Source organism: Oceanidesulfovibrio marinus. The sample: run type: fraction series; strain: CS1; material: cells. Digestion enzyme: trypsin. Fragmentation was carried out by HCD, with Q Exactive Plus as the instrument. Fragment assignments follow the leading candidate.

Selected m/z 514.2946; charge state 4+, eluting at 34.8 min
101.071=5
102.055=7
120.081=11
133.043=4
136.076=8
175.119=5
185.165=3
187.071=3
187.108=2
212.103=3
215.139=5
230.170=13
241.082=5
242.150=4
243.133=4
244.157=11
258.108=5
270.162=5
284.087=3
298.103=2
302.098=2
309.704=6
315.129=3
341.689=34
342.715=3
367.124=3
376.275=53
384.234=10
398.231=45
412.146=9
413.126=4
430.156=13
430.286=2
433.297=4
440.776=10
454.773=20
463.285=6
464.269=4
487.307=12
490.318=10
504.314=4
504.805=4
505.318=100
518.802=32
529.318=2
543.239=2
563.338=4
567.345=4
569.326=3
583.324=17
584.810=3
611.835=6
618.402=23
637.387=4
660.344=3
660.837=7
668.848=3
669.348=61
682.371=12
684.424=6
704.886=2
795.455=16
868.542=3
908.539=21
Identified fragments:
101.07,imm(Q)
102.06,imm(E)
187.07,int. EG
215.14,int. IE-CO
230.17,intact tag
242.15,int. IQ
243.13,int. IE
244.16,y2-H2O^2+
258.11,int. QE
284.09,int. EGD-H2O
302.10,int. EGD
309.70,y3^2+
315.13,int. QEG
341.69,b4^2+
376.28,y1
398.23,b5^2+
430.16,int. QEGD
430.29,b2
454.77,b6^2+
487.31,y2-H2O
505.32,y2
518.80,b7^2+
567.35,b3
583.32,b8^2+
611.84,b9^2+
618.40,y3
660.34,b10-H2O^2+
660.84,b10-NH3^2+
669.35,b10^2+
682.37,b4
795.46,b5
908.54,b6
Best match: [TMT6plex]-VTHDLIQEGDVIEK[TMT6plex] [99%]
PTMs: a TMT 6/10/11-plex tag on the N-terminus and a TMT 6/10/11-plex tag on K14 | Formula: C85[13C]8H154N20[15N]2O29 | Calculated mass: 2053.1461 Da | Precursor error: +1.5 ppm | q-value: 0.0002 | Stretches of unproven order: V1-T2